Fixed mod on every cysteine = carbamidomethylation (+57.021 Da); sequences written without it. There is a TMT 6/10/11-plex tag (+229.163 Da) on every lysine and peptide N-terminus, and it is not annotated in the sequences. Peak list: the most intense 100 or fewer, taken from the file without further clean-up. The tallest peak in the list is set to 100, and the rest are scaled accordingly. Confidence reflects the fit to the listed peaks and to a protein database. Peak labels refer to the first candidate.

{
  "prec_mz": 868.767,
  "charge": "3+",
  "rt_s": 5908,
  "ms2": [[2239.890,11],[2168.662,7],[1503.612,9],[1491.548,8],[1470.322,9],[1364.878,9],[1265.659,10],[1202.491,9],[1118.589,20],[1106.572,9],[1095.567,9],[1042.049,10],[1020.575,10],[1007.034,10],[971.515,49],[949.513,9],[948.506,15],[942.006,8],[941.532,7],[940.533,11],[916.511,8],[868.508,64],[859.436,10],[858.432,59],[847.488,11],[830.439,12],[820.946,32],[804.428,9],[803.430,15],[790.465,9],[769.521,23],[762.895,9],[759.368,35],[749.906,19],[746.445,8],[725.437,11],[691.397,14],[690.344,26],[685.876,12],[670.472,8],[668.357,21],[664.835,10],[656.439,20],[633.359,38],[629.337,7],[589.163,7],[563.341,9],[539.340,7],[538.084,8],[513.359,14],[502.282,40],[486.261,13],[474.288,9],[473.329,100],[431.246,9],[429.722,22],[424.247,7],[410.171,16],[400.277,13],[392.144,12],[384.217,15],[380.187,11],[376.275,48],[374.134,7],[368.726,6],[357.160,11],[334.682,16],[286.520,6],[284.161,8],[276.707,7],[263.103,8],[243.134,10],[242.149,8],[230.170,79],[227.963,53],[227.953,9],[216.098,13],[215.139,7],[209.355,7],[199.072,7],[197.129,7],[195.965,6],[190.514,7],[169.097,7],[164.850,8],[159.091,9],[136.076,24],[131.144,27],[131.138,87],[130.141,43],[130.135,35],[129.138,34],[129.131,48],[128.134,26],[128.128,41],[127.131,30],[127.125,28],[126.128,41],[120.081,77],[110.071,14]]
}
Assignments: F immonium (120.081); reporter (126.128); reporter (127.125); reporter (127.131); reporter (128.128); reporter (128.134); reporter (129.131); reporter (129.138); reporter (130.135); reporter (130.141); reporter (131.138); reporter (131.144); tag ion (230.170); internal PCV (357.160); internal FDE-H2O (374.134); y1 (376.275); internal FDE (392.144); internal FFD (410.171); b2 (431.246); y2 (473.329); a3 (474.288); b3 (502.282); y3 (633.359); y4 (746.445); b5 (759.368); a6 (830.439); b6 (858.432); b6 13C (859.436); y6 (948.506); y6 13C (949.513); b7 (971.515); y7 (1095.567); b8 (1118.589); b9 (1265.659)
First choice: NSAPCVIFFDEFDSLCPK
Match probability: 0.99
PTMs: only the fixed ones; Elemental formula: C112[13C]8H180N24[15N]2O34S2; Calculated monoisotopic mass: 2603.2806 Da; Intensity explained: 57%; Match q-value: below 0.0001; Protein: Smallminded, isoform A (smid, Q9VS62); Location: 753-770; Protein's organism: Drosophila melanogaster; Order not shown by the fragments: N1-S2, P4-C5, D10-E11, D13-S14

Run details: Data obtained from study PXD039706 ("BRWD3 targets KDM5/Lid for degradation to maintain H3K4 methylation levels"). The sample was taken from Drosophila melanogaster. Conditions of this sample: material: embryos; time: 18-24 h after egg laying; extract: anti-HA immunoprecipitation; mixed conditions: BRWD3-HA IP and Oregon-R control IP, 3 replicates each. The sample was digested using trypsin. Precursors were fragmented using HCD; instrument: Orbitrap Fusion.